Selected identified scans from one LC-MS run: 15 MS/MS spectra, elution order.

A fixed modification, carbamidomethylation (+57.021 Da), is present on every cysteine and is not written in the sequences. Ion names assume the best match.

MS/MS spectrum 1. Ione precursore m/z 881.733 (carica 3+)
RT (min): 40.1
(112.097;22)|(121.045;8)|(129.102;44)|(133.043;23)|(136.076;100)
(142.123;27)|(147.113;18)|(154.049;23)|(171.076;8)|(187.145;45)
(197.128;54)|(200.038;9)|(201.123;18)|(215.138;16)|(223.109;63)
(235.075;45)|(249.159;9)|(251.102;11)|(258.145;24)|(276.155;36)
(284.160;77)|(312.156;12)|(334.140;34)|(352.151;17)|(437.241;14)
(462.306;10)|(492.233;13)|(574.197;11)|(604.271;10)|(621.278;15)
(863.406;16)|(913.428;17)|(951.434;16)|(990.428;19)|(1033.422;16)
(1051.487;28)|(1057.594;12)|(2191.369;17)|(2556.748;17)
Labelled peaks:
y1 +K	147.113
y2 +E	276.155
y4 +TD	492.233
y5 +E	621.278
y7 +NK	863.406
y9 +TS	1051.487
b2 +IT	215.138
y1-H2O	129.102
y2-H2O	258.145
b2-H2O	197.128
b3-H2O	284.160
a2	187.145
internal-LS	201.123
internal-SY-CO	223.109
internal-SM[Oxidation]	235.075
internal-SY	251.102
internal-TSY-H2O	334.140
internal-TSY	352.151
imm(C(cam))	133.043
imm(Y)	136.076
Match: ITSYLSM[Oxidation]YTGACEVTSNKETDEK, probability 0.90
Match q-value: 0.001
Residues whose order the peaks leave open: I1-T2, S3-V14, T15-S16, N17-K18, T20-D21

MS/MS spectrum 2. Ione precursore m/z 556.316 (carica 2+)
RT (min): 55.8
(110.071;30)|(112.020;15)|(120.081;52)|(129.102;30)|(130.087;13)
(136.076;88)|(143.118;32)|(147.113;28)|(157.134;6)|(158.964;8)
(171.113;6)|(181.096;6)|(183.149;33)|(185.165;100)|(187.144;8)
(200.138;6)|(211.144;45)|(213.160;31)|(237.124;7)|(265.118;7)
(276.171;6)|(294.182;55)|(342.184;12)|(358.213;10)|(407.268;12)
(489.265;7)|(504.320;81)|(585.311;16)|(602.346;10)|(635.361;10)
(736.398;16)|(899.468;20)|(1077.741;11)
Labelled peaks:
y1 +K	147.113
y2 +F	294.182
y3 +L	407.268
y4 +P	504.320
y5 +M	635.361
y7 +YT	899.468
b2 +VL	213.160
y1-H2O	129.102
y1-NH3	130.087
y2-H2O	276.171
b3-H2O	358.213
a2	185.165
internal-PL-CO	183.149
internal-PL	211.144
internal-YT-CO	237.124
internal-YT	265.118
internal-MPL	342.184
imm(F)	120.081
imm(Y)	136.076
Match: VLYTMPLFK, probability 0.99
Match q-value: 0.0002
Residues whose order the peaks leave open: V1-L2, Y3-T4

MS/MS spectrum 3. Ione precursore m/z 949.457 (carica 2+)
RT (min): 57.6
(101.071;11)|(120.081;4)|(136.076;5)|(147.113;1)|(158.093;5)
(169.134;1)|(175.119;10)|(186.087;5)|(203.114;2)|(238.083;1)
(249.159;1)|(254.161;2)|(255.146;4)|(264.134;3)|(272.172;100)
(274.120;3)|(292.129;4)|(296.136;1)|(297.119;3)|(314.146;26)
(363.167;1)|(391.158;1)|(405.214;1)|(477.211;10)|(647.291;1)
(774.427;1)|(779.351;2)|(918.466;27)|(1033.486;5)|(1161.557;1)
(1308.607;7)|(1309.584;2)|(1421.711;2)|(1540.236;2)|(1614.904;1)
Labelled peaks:
y1 +R	175.119
y2 +P	272.172
y8	918.466
y9 +D	1033.486
y10 +Q	1161.557
y11 +F	1308.607
y12 +I	1421.711
b2 +NA	186.087
b3 +Q	314.146
b4 +Y	477.211
y2-H2O	254.161
y2-NH3	255.146
b3-H2O	296.136
b3-NH3	297.119
a2	158.093
internal-QY-CO	264.134
internal-QY	292.129
internal-AQY	363.167
internal-FQD	391.158
internal-QYI	405.214
imm(Q)	101.071
imm(F)	120.081
imm(Y)	136.076
Match: NAQYIFQDPYASLDPR, probability 0.99
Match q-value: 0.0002
Residues whose order the peaks leave open: N1-A2, P9-D14

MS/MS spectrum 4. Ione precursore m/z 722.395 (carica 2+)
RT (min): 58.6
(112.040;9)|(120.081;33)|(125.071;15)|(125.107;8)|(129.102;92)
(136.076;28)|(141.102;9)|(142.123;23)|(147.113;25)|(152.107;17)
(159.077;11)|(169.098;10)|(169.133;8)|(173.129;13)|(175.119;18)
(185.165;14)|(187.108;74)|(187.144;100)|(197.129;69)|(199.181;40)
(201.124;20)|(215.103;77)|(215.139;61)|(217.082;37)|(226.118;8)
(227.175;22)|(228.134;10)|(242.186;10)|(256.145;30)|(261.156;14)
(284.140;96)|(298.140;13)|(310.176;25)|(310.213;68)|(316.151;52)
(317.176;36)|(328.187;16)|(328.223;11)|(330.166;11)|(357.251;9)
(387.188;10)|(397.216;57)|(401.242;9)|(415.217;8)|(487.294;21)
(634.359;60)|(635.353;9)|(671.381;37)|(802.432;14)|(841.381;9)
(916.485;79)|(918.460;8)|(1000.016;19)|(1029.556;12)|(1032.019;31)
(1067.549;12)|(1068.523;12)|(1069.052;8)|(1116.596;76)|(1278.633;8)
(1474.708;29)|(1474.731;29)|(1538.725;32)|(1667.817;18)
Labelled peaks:
y1 +R	175.119
y4 +NVV	487.294
y7 +SLD	802.432
y8 +N	916.485
y9 +I	1029.556
y10 +S	1116.596
b2 +DV	215.103
b3 +I	328.187
b4 +S	415.217
b3-H2O	310.176
b4-H2O	397.216
a2	187.108
internal-SLD-H2O	298.140
internal-SLD	316.151
Match: DVISINSLDNVVR, probability 0.99
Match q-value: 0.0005
Residues whose order the peaks leave open: D1-V2, S7-D9, N10-V12

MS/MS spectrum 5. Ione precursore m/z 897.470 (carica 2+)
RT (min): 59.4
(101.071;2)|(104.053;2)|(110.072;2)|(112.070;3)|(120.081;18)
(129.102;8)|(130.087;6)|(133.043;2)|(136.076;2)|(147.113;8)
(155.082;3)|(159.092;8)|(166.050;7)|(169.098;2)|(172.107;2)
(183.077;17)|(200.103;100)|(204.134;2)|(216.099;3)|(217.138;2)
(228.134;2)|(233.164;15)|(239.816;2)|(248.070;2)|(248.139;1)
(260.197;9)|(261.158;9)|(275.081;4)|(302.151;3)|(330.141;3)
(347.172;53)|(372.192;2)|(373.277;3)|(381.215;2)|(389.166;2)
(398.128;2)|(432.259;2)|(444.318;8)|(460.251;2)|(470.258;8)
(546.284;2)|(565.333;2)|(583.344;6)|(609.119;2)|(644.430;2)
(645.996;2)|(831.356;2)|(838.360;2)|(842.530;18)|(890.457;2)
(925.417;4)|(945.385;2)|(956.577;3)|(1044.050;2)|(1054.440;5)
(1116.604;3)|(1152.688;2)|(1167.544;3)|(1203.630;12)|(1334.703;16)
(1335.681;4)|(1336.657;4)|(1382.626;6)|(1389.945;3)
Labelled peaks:
y1 +K	147.113
y2 +L	260.197
y3 +I	373.277
y4 +A	444.318
y6 +SL	644.430
y8 +PT	842.530
y9 +N	956.577
y10 +C	1116.604
y11 +S	1203.630
y12 +M	1334.703
b2 +AQ	200.103
b3 +F	347.172
b4 +I	460.251
b7 +MSC	838.360
y1-H2O	129.102
y1-NH3	130.087
b2-NH3	183.077
b3-NH3	330.141
a2	172.107
a4	432.259
internal-FI-CO	233.164
internal-SC	248.070
internal-FI	261.158
internal-CN	275.081
internal-PTSLA	470.258
internal-PTSLAI	583.344
imm(Q)	101.071
imm(M)	104.053
imm(F)	120.081
imm(C(cam))	133.043
Match: AQFIMSCNPTSLAILK, probability 0.99
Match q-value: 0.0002
Residues whose order the peaks leave open: A1-Q2, P9-T10, S11-L12

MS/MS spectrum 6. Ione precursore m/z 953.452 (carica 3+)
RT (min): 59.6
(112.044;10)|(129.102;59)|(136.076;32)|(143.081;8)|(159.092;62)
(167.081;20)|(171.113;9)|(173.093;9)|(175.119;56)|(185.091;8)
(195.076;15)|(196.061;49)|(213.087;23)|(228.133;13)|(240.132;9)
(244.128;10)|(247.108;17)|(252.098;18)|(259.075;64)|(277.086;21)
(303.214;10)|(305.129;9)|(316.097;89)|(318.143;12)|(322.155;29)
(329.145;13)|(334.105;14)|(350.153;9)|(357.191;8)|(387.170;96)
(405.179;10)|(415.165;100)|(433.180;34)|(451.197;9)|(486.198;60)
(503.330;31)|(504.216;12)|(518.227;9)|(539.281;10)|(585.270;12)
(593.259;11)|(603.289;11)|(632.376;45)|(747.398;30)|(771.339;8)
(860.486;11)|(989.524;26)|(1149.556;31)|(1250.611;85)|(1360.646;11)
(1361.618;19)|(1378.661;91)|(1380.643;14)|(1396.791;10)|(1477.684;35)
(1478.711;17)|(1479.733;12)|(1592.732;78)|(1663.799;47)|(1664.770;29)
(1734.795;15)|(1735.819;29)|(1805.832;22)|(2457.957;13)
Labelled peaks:
y1 +R	175.119
y2 +K	303.214
y4 +SL	503.330
y5 +E	632.376
y6 +D	747.398
y7 +I	860.486
y8 +E	989.524
y9 +C	1149.556
y10 +T	1250.611
y11 +Q	1378.661
y13 +DV	1592.732
y14 +A	1663.799
b2 +EM[Oxidation]	277.086
b3 +G	334.105
b4 +V	433.180
b5 +A	504.216
b6 +V	603.289
y11-H2O	1360.646
y11-NH3	1361.618
b2-CH4SO	213.087
b2-H2O	259.075
b3-H2O	316.097
b4-H2O	415.165
b5-H2O	486.198
b6-CH4SO	539.281
b6-H2O	585.270
b7-H2O	771.339
a4	405.179
internal-AA	143.081
internal-VA	171.113
internal-TA	173.093
internal-VQ	228.133
internal-TAA	244.128
internal-WY-CO	322.155
internal-AAAD	329.145
internal-WY	350.153
internal-AVW	357.191
internal-WYT	451.197
imm(Y)	136.076
imm(W)	159.092
Match: EM[Oxidation]GVAVWYTAAADVQTCEIDESLKR, probability 0.99
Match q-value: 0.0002
Residues whose order the peaks leave open: E1-M2, W7-A11, D13-V14, S22-L23

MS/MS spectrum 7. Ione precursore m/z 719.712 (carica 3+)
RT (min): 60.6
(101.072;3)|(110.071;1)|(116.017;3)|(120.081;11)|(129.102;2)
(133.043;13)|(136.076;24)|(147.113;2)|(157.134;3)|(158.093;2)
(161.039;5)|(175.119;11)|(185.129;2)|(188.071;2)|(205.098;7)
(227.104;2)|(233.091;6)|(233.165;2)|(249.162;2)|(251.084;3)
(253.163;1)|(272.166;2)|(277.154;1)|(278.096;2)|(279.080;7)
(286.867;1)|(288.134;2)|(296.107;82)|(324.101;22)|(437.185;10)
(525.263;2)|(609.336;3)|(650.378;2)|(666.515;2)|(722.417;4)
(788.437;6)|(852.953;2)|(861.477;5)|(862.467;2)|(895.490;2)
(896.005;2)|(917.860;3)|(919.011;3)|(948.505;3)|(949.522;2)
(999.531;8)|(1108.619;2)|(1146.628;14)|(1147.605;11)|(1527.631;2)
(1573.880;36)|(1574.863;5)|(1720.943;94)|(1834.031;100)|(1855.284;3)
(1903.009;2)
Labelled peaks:
y1 +R	175.119
y5	609.336
y6 +L	722.417
y8 +PE	948.505
y10 +PT	1146.628
y14	1573.880
y15 +F	1720.943
y16 +L	1834.031
b2 +CY	324.101
b3 +L	437.185
y1-NH3	158.093
a1	133.043
a2	296.107
internal-AL-CO	157.134
internal-AL	185.129
internal-PE	227.104
internal-YL-CO	249.162
internal-YL	277.154
imm(F)	120.081
imm(Y)	136.076
Match: CYLFSALRPTPELSYAIR, probability 0.90
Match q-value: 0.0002
Residues whose order the peaks leave open: C1-Y2, S5-R8, P9-T10, P11-E12, S14-I17

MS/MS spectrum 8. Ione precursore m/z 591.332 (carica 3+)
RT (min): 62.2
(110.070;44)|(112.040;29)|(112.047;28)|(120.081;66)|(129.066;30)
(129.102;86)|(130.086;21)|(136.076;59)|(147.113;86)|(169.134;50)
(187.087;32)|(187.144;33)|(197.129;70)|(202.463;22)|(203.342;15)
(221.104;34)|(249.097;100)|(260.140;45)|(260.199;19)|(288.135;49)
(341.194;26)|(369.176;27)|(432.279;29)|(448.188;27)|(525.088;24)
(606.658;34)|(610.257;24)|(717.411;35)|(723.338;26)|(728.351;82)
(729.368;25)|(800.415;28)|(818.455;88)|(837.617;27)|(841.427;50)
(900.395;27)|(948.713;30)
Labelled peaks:
y1 +K	147.113
y2 +I	260.199
y4 +TA	432.279
y7 +AVD	717.411
y8 +T	818.455
b7	728.351
b8 +L	841.427
y1-H2O	129.102
y1-NH3	130.086
Match: NKEDLAGLITAVDTAIK, probability 0.90
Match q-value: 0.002
Residues whose order the peaks leave open: N1-G7, A11-D13, T14-A15

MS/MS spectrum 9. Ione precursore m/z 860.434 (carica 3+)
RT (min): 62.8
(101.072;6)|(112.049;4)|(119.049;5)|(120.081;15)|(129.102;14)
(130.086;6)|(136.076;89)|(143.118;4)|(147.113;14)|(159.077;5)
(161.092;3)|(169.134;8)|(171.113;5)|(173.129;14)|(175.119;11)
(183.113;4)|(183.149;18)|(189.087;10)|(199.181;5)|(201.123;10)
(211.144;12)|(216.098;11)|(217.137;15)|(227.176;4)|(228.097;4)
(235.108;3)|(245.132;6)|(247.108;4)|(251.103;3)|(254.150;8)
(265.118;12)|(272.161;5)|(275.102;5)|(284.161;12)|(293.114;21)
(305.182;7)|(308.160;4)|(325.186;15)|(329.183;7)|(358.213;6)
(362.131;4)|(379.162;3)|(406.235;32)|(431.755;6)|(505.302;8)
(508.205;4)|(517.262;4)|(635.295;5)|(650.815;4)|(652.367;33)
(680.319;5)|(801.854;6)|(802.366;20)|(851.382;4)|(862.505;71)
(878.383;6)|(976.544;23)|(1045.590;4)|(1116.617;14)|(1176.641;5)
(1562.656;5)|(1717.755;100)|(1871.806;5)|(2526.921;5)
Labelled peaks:
y1 +K	147.113
y3 +GT	305.182
y4 +T	406.235
y5 +V	505.302
y6 +F	652.367
y8 +PI	862.505
y8++	431.755
y9 +N	976.544
b2 +TS	189.087
b5 +LSQ	517.262
b6 +Y	680.319
y1-H2O	129.102
y1-NH3	130.086
b3-H2O	284.161
b8-H2O	878.383
a2	161.092
internal-TG	159.077
internal-SL-CO	173.129
internal-SL-H2O	183.113
internal-PI-CO	183.149
internal-SL	201.123
internal-PI	211.144
internal-SQ	216.098
internal-SY	251.103
internal-YE-CO	265.118
internal-YE-H2O	275.102
internal-YE	293.114
internal-LNP	325.186
internal-LSQ	329.183
internal-PIF	358.213
internal-SQY	379.162
internal-SQYE	508.205
imm(Q)	101.072
imm(F)	120.081
imm(Y)	136.076
Match: TSLSQYESVTGSYSLNPIFVTGTK, probability 0.90
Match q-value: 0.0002
Residues whose order the peaks leave open: T1-S2, L3-Q5, E7-L15, P17-I18, G22-T23

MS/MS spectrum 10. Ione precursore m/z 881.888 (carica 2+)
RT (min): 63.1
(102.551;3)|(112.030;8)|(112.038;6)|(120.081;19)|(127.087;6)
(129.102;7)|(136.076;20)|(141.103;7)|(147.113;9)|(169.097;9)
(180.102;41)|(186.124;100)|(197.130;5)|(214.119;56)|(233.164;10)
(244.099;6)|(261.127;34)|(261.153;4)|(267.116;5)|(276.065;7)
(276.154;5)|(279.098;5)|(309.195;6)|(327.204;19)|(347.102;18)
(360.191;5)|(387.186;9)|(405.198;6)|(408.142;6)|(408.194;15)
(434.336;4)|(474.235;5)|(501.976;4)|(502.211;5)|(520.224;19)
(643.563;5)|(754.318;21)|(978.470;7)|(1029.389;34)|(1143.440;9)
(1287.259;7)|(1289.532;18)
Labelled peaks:
y1 +K	147.113
y2 +E	276.154
y3 +E	405.198
y4 +D	520.224
y6 +AY	754.318
y8 +CD	1029.389
y10 +FI	1289.532
b2 +NV	214.119
b3 +L	327.204
b4 +M[Oxidation]	474.235
y1-H2O	129.102
y3-H2O	387.186
y4-H2O	502.211
b3-H2O	309.195
a2	186.124
internal-LM[Oxidation]	261.127
internal-CD	276.065
internal-YD	279.098
internal-CDA	347.102
internal-YDE	408.142
internal-LM[Oxidation]F	408.194
imm(F)	120.081
imm(Y)	136.076
Match: NVLM[Oxidation]FICDAYDEEK, probability 0.99
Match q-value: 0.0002
Residues whose order the peaks leave open: N1-V2, F5-I6, C7-D8, A9-Y10

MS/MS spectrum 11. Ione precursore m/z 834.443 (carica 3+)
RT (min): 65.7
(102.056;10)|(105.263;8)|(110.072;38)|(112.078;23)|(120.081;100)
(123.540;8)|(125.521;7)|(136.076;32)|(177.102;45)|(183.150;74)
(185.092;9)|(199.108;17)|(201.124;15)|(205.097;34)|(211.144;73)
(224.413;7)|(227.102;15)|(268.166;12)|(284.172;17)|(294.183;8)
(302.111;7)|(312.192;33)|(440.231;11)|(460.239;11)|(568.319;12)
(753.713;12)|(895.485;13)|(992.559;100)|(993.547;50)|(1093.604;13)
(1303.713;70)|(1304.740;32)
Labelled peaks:
y2 +HK	284.172
y5 +NGI	568.319
y8 +EVV	895.485
y9 +P	992.559
y10 +T	1093.604
y12 +PL	1303.713
b2 +GF	205.097
a2	177.102
internal-PI-CO	183.150
internal-SP	185.092
internal-TP	199.108
internal-IS	201.124
internal-PI	211.144
internal-PE	227.102
internal-PLT-H2O	294.183
internal-PLT	312.192
imm(E)	102.056
imm(H)	110.072
imm(F)	120.081
imm(Y)	136.076
Match: GFISEYGFSPIPLTPEVVNGIHK, probability 0.90
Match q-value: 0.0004
Residues whose order the peaks leave open: G1-F2, I3-I11, P12-L13, E16-V18, N19-I21, H22-K23

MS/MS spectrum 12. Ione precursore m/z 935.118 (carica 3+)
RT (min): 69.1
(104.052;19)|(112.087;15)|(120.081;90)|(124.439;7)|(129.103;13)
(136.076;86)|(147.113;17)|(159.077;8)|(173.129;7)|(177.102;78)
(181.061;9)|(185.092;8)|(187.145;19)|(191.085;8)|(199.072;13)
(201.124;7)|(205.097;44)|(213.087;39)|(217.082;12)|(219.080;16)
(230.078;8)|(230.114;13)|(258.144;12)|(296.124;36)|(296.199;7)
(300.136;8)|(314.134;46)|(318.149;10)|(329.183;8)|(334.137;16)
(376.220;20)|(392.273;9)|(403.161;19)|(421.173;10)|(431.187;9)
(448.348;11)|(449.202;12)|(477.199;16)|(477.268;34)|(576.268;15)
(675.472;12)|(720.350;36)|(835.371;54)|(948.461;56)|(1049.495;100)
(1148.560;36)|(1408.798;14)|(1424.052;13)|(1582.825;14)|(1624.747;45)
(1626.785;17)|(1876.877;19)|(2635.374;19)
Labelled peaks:
y1 +K	147.113
y3 +TQ	376.220
y4 +T	477.268
y6 +NE	720.350
y7 +D	835.371
y8 +L	948.461
y9 +T	1049.495
y10 +V	1148.560
y14	1624.747
b2 +GF	205.097
b3 +E	334.137
b4 +S	421.173
y1-H2O	129.103
y2-NH3	258.144
b4-H2O	403.161
a2	177.102
internal-SA	159.077
internal-SI-CO	173.129
internal-PD-CO	185.092
internal-SM-CO	191.085
internal-ES-H2O	199.072
internal-SI	201.124
internal-PD	213.087
internal-ES	217.082
internal-SM	219.080
internal-DN	230.078
internal-TQ	230.114
internal-PDT-H2O	296.124
internal-VSM-H2O	300.136
internal-PDT	314.134
internal-VSM	318.149
internal-SAAV	329.183
internal-PDTY	477.199
internal-PDTYV	576.268
imm(M)	104.052
imm(F)	120.081
imm(Y)	136.076
Match: GFESISAAVSMVPDTYVTLDNETTQK, probability 0.90
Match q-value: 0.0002
Residues whose order the peaks leave open: G1-F2, I5-V12, P13-Y16, N21-E22, T24-Q25

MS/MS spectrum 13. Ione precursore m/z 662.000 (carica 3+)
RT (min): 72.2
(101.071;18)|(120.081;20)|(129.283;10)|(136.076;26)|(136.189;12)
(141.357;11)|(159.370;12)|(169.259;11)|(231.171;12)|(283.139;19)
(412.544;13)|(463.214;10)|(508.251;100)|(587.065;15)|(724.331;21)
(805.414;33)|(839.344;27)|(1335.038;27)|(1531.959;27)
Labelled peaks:
y4	508.251
y6 +TD	724.331
y7 +D	839.344
b7	805.414
internal-PGQ	283.139
imm(Q)	101.071
imm(F)	120.081
imm(Y)	136.076
Match: YPGQFVIVQIDTDFGER, probability 0.90
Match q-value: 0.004
Residues whose order the peaks leave open: Y1-I7, V8-I10, T12-D13, F14-R17

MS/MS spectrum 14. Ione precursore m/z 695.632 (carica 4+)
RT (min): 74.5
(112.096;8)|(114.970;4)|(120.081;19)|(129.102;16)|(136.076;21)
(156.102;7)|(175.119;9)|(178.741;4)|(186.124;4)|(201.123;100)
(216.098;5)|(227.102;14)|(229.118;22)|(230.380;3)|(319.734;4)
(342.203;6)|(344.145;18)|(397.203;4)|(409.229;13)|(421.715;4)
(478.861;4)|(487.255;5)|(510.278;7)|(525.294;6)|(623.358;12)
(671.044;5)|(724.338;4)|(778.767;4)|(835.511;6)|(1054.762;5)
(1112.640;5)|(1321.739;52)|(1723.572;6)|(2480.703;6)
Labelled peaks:
y1 +R	175.119
y3 +PH	409.229
y4 +T	510.278
y5 +L	623.358
y7 +VL	835.511
y11	1321.739
b2 +DI	229.118
b3 +D	344.145
a2	201.123
internal-GK	186.124
internal-NT	216.098
internal-PE	227.102
internal-IDL	342.203
internal-PLFE	487.255
imm(F)	120.081
imm(Y)	136.076
Match: DIDLNTVYPELGKPLFEVLLTPHR, probability 0.90
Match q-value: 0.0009
Residues whose order the peaks leave open: D1-I2, L4-K13, P14-E17, V18-L19, P22-H23

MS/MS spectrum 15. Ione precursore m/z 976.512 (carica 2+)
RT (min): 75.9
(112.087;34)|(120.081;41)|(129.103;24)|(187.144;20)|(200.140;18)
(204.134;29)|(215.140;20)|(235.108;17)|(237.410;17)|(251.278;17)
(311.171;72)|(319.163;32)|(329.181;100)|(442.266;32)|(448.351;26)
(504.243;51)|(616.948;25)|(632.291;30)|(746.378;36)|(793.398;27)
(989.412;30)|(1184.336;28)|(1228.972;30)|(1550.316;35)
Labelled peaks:
y2 +GK	204.134
y3 +D	319.163
y5 +AN	504.243
y6 +Q	632.291
b2 +LT	215.140
b3 +N	329.181
b4 +L	442.266
y1-H2O	129.103
b3-H2O	311.171
a2	187.144
internal-SF	235.108
imm(F)	120.081
Match: LTNLFDGLSFVIQANDGK, probability 0.90
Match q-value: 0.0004
Residues whose order the peaks leave open: L1-T2, F5-I12, A14-N15, G17-K18

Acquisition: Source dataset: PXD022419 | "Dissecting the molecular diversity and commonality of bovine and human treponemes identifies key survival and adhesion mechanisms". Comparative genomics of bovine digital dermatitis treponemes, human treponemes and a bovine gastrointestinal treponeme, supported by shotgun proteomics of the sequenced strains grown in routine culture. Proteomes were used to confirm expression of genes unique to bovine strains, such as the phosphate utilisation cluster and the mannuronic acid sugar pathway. Experimental condition: organism: Treponema pedis; material: cell pellet. Proteolysis was carried out with trypsin. MS instrument: Q Exactive.